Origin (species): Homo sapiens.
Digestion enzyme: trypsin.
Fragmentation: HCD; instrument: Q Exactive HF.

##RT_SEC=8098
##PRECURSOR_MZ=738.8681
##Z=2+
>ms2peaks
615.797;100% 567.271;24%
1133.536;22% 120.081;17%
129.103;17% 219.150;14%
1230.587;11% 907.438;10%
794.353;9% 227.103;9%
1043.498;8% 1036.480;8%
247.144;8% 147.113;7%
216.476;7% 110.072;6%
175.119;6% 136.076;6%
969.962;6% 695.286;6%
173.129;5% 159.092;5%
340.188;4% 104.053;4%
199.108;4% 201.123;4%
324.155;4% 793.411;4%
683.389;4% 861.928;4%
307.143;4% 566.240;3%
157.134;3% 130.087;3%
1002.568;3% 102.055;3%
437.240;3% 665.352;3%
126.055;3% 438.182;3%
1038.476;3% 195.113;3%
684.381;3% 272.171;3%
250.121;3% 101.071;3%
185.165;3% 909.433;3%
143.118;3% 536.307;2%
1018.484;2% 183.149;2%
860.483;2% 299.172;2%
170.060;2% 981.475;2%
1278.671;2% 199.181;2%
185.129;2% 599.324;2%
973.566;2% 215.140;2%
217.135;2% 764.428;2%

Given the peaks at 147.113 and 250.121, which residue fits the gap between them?
Taking the difference yields 103.008, in agreement with cysteine (C), residue mass 103.009.

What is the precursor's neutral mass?
1475.722 Da [(m/z − 1.00728) × 2].

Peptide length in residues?
It contains 13 residues.

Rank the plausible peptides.
VFPPEIVEQMGCK, probability 99%

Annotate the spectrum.
101.071 [Q immonium]; 102.055 [E immonium]; 104.053 [M immonium]; 120.081 [F immonium]; 129.103 [y1-H2O]; 130.087 [y1-NH3]; 147.113 [y1]; 195.113 [internal PP]; 199.108 [internal PE-CO]; 219.150 [a2]; 227.103 [internal PE]; 247.144 [b2]; 250.121 [y2]; 307.143 [y3]; 324.155 [internal PPE]; 340.188 [internal PEI]; 437.240 [internal PPEI]; 438.182 [y4]; 536.307 [internal PPEIV]; 566.240 [y5]; 567.271 [y10 2+]; 615.797 [y11 2+]; 665.352 [internal PPEIVE]; 695.286 [y6]; 764.428 [b7-H2O]; 794.353 [y7]; 907.438 [y8]; 1036.480 [y9]; 1133.536 [y10]; 1230.587 [y11]